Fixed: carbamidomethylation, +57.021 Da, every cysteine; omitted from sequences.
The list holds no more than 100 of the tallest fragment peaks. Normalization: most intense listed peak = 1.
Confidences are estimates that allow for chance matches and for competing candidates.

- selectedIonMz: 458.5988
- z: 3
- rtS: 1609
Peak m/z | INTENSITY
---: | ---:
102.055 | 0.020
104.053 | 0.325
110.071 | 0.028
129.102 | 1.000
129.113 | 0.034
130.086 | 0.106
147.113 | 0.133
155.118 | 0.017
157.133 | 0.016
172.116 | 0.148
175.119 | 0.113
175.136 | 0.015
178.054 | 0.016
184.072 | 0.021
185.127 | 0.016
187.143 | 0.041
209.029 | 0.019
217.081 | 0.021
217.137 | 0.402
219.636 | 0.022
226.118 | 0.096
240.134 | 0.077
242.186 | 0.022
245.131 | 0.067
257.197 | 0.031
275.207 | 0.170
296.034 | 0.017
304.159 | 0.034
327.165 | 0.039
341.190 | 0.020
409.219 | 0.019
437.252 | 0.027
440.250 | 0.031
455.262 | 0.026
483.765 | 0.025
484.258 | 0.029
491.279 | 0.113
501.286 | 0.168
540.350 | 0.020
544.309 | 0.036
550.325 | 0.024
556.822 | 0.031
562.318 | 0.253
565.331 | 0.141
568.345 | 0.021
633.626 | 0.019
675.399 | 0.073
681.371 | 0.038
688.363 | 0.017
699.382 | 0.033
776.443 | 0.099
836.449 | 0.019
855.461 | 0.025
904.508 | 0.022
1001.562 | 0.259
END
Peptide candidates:
1. MIKPQTLASEKK (99%)
Formula: C60H108N16O18S; Theoretical neutral mass: 1372.7748 Da; Mass error: -0.2 ppm; Bond coverage: 9 of 11; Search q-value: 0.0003; Organism: Homo sapiens; Neutral mass: 1372.775 Da
Assignments:
102.055 immonium E
104.053 immonium M
129.102 y1-18
130.086 y1-17
147.113 y1
157.133 int. LA-28
185.127 int. LA
217.081 int. SE
217.137 a2
226.118 int. PQ
242.186 int. IK
245.131 b2
257.197 y2-18
275.207 y2
327.165 int. PQT
341.190 b6-18^2
440.250 int. PQTL
455.262 int. KPQT
491.279 y4
501.286 y9^2
544.309 y5-18
556.822 y10-17^2
562.318 y5
565.331 y10^2
675.399 y6
681.371 b6-18
699.382 b6
776.443 y7
904.508 y8
1001.562 y9

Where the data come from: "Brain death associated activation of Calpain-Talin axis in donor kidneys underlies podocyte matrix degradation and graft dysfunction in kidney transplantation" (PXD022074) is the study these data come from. Species of origin: Homo sapiens. Conditions of this sample: run type: fraction series; material: kidney cortex biopsy, pooled; fraction: gel slice 20. The peptides come from proteins digested with trypsin. What were the spectra measured on? Q Exactive HF.